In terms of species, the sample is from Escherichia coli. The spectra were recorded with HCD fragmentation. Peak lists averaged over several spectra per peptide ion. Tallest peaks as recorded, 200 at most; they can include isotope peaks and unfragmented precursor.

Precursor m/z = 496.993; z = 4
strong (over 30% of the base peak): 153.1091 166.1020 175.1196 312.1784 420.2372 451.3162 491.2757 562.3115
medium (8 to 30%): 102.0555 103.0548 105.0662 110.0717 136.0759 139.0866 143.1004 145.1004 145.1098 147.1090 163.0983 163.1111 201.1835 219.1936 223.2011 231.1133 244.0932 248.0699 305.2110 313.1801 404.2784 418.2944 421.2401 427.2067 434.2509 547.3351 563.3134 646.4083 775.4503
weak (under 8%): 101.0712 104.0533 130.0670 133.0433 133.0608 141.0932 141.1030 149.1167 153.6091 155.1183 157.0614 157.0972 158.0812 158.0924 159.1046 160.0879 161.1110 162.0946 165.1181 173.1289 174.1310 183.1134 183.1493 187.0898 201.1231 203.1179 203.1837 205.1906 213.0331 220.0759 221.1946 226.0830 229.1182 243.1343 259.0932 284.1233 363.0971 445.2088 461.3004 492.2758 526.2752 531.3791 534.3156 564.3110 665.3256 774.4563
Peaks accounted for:
175.1196: y1 +R
312.1784: y2 +H
427.2067: y3 +N[Deamidated]
526.2752: y4 +V
420.2372: b1 +[iTRAQ8plex]-D
491.2757: b2 +A
562.3115: b3 +A
158.0924: y1-NH3
534.3156: a3
363.0971: internal SC[Carbamidomethyl]D
101.0712: Imm-Q
110.0717: Imm-H
133.0433: Imm-C(cam)
305.2110: tag ion
313.1801: y2 13C
421.2401: b1 13C
492.2758: b2 13C
563.3134: b3 13C
564.3110: b3 13C2
Peptide candidates: {"[iTRAQ8plex]-DAALSC[Carbamidomethyl]DQFFVN[Deamidated]HR": "secure"}
Formula: C79[13C]7H129N24[15N]O27S; Protein match: Small ribosomal subunit protein uS2 (rpsB, P0A7V0); Position in protein: 82-95; Order not fixed by the main ion series: L4-F10